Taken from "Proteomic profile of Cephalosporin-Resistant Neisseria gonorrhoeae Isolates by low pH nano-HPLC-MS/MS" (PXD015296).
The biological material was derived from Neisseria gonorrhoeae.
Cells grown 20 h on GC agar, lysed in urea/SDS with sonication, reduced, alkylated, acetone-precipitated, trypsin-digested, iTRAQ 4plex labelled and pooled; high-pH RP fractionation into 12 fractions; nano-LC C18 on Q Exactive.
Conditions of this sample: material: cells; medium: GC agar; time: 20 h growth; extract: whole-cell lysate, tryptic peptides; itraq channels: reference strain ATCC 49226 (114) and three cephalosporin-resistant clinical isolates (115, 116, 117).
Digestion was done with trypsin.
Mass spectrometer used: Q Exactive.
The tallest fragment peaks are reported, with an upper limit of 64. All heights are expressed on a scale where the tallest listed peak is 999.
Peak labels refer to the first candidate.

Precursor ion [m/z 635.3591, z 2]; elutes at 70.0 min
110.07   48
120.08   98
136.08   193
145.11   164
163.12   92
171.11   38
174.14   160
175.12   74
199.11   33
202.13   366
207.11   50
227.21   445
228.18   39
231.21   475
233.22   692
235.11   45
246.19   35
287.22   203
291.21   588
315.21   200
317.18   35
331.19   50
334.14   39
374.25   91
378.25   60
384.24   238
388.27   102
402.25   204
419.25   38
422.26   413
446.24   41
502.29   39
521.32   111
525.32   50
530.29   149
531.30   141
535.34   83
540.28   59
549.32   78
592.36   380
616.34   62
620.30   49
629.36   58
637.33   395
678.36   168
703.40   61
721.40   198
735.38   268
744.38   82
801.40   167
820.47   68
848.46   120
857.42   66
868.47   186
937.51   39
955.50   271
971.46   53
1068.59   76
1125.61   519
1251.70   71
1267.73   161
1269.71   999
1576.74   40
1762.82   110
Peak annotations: y1 at 291.21 | y2 at 422.26 | y3 at 535.34 | y4 at 592.36 | y5 at 721.40 | y6 at 868.47 | y7 at 955.50 | y8 at 1068.59 | b1 at 202.13 | b2 at 315.21 | b3 at 402.25 | b4 at 549.32 | b5 at 678.36 | b6 at 735.38 | b7 at 848.46 | y5-H2O at 703.40 | b3-H2O at 384.24 | b4-H2O at 531.30 | a1 at 174.14 | a2 at 287.22 | a3 at 374.25 | a4 at 521.32 | a7 at 820.47 | parent at 1269.71 | internal GL at 171.11 | internal SF-CO at 207.11 | internal SF at 235.11 | internal FEG at 334.14 | imm F at 120.08 | whole tag at 145.11
Candidate peptides:
* [iTRAQ4plex]-GLSFEGLMK[iTRAQ4plex]: 99%
Monoisotopic mass: 1268.7042 Da; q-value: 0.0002; Measured neutral mass: 1268.704 Da; Residues whose order the peaks leave open: none